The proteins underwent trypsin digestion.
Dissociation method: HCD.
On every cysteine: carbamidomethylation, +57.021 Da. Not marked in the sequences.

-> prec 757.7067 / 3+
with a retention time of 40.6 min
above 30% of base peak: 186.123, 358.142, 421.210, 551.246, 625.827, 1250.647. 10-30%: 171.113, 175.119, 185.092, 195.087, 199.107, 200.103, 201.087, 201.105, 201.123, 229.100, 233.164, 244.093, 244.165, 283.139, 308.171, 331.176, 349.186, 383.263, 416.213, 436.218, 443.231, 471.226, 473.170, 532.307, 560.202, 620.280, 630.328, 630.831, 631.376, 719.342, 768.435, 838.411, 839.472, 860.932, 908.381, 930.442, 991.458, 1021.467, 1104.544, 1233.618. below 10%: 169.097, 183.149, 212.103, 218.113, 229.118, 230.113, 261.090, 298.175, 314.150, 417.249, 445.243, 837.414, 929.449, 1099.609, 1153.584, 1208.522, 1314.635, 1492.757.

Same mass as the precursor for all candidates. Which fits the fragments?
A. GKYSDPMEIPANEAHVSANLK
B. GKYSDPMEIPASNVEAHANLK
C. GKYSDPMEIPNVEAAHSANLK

The answer is A.

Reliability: 0.99
Fragment matches:
169.10 → b2-NH3
186.12 → b2
283.14 → internal PAN
308.17 → internal AHV
331.18 → b3-H2O
349.19 → b3
358.14 → internal PME
436.22 → b4
471.23 → internal PMEI
473.17 → internal DPME
532.31 → y5
551.25 → b5
620.28 → internal PANEAH
625.83 → y12 2+
631.38 → y6
768.44 → y7
839.47 → y8
860.93 → y16 2+
908.38 → b8
1021.47 → b9
1153.58 → y11
1233.62 → y12-NH3
1250.65 → y12